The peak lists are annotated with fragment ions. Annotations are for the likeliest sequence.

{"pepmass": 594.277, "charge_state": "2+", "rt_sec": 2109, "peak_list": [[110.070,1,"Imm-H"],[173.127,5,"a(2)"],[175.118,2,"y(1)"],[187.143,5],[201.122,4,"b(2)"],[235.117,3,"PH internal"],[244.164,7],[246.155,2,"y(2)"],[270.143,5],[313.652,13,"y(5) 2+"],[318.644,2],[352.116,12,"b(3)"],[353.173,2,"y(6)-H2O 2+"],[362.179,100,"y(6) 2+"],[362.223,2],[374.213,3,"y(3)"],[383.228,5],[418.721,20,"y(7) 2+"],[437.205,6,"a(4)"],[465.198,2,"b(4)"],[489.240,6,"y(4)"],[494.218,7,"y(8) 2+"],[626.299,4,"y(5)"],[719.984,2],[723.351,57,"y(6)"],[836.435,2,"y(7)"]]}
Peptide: SLC[+47.9847]IPHDQAR (0.90)
Modified residues: trioxidation on C3
Calculated monoisotopic mass: 1186.5401 Da
Bond coverage: 8 of 9

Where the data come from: Species listed for the study: Yarrowia lipolytica and Rhodotorula toruloides. Protein cleavage by trypsin. How were the ions fragmented? By HCD.